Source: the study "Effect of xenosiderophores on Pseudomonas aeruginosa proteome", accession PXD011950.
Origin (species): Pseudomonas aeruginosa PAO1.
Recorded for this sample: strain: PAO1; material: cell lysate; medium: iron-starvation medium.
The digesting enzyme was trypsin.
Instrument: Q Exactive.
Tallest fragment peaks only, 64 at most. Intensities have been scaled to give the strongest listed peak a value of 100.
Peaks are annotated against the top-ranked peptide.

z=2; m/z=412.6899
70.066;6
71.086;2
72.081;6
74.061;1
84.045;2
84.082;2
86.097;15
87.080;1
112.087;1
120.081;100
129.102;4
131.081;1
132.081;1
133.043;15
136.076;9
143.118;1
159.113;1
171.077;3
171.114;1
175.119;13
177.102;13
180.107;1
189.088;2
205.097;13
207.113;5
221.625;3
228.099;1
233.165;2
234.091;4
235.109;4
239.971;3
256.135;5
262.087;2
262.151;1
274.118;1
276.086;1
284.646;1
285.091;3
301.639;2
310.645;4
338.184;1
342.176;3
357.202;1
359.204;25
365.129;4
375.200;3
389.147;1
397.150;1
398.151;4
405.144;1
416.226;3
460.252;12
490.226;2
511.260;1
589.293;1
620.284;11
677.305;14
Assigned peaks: 70.066: imm. P, 74.061: imm. T, 112.087: imm. R-NH3, 120.081: imm. F, 133.043: imm. C(cam), 175.119: y1, 177.102: a2, 205.097: b2, 221.625: y4-H2O^2, 234.091: internal C[Carbamidomethyl]T-CO, 262.087: internal C[Carbamidomethyl]T, 262.151: y2, 301.639: y5-H2O^2, 310.645: y5^2, 342.176: y3-NH3, 359.204: y3, 365.129: b3, 460.252: y4, 620.284: y5, 677.305: y6
Candidates, best first:
  FGC[Carbamidomethyl]TPSR (prob. 99%)
Elemental formula: C34H53N11O11S | Calculated monoisotopic mass: 823.3647 Da | Precursor error: +0.7 ppm | Matched intensity: 72% | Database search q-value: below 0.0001 | Protein: HTH-type transcriptional regulator ExsA (exsA, P26993) | Measured neutral mass: 823.365 Da